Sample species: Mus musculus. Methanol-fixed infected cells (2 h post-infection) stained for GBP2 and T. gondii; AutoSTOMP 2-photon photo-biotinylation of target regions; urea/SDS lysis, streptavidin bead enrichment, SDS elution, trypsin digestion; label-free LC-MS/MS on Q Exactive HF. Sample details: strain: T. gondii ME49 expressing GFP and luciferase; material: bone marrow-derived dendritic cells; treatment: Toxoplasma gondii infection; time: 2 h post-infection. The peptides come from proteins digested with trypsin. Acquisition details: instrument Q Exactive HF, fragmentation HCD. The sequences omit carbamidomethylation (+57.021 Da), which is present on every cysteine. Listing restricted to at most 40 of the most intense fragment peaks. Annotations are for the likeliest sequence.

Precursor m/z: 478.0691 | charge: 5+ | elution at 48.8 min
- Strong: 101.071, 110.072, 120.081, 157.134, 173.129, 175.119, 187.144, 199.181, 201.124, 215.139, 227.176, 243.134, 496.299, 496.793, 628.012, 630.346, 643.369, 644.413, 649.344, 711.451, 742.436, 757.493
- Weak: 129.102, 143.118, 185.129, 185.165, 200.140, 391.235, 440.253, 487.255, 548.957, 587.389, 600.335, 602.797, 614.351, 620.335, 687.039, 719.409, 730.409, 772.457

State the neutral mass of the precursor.
That works out to 2385.309 Da: (m/z − 1.00728) × 5.

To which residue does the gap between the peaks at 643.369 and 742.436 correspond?
The gap amounts to 99.067; the matching residue is valine (V) at residue mass 99.068.

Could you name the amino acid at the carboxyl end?
Residue: arginine (R).

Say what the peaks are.
| m/z | ion |
|---|---|
| 110.072 | Imm-H |
| 120.081 | Imm-F |
| 175.119 | y1 |
| 187.144 | a2 |
| 215.139 | b2 |
| 440.253 | y7^2 |
| 496.299 | y4 |
| 496.793 | y8^2 |
| 548.957 | y13^3 |
| 620.335 | y15^3 |
| 643.369 | y5 |
| 649.344 | y16^3 |
| 687.039 | y17^3 |
| 742.436 | y6 |

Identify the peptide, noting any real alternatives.
TLLISTLHRPM[Oxidation]DLHVFHALR
How sure: almost certain, 99%
Probably co-isolated: KTQEILSQLPFK (3+, m/z 477.94): y3 391.235, b4 487.255, b5 600.335, y6 719.409